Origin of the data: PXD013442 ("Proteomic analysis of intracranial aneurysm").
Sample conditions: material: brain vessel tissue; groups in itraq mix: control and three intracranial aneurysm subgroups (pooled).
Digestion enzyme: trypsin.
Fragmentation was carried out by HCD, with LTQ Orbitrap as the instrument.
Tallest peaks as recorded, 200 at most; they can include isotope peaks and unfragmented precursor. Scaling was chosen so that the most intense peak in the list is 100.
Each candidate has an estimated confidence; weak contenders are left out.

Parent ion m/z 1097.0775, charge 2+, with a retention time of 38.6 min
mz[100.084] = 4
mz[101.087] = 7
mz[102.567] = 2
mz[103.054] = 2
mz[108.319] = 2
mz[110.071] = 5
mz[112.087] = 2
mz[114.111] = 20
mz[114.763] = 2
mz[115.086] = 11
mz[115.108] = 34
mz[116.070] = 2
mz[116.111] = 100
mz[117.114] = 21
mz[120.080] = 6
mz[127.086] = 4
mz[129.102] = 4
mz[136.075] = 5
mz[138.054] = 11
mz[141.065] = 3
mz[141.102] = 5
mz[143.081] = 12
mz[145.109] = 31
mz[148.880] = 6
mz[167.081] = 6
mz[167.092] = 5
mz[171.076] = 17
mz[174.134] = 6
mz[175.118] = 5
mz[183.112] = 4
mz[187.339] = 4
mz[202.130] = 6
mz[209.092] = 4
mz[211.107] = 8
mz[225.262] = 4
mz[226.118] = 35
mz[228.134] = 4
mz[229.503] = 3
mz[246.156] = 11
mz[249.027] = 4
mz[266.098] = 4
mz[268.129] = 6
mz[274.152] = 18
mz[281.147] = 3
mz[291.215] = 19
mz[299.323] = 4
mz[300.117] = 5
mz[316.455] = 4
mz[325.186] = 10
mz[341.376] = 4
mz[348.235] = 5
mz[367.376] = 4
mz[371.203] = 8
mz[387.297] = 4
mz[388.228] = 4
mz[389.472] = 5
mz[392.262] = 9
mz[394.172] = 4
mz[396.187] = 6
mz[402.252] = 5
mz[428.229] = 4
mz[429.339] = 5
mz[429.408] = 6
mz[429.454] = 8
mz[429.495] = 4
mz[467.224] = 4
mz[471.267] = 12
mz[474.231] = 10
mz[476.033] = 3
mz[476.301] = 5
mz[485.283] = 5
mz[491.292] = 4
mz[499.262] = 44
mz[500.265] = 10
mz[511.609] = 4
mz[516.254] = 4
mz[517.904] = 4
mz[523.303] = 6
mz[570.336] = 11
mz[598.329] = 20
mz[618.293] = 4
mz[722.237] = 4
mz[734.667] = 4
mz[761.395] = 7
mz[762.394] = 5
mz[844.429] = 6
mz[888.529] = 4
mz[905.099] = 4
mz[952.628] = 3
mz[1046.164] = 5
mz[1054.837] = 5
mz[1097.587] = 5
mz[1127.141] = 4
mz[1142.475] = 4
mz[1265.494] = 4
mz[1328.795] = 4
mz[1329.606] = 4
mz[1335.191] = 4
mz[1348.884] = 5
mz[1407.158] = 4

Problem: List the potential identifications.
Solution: (+144.10)-EPQVYTLPPSREEMTK(+144.10)
Reliability: almost certain, 99%

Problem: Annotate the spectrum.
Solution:
m/z 112.087: immonium R-NH3
m/z 114.111: tag reporter
m/z 115.108: tag reporter
m/z 116.111: tag reporter
m/z 117.114: tag reporter
m/z 136.075: immonium Y
m/z 145.109: tag ion
m/z 246.156: a(1)
m/z 274.152: b(1)
m/z 291.215: y(1)
m/z 325.186: internal-PQV
m/z 371.203: b(2)
m/z 392.262: y(2)
m/z 471.267: a(3)
m/z 499.262: b(3)
m/z 500.265: b(3) isotope
m/z 523.303: y(3)
m/z 570.336: a(4)
m/z 598.329: b(4)
m/z 761.395: b(5)
m/z 762.394: b(5) isotope
m/z 844.429: b(6)-H2O

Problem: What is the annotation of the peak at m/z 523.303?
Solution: At m/z 523.303 the ion is y(3), which denotes the last 3 residues (MTK), charge 1+.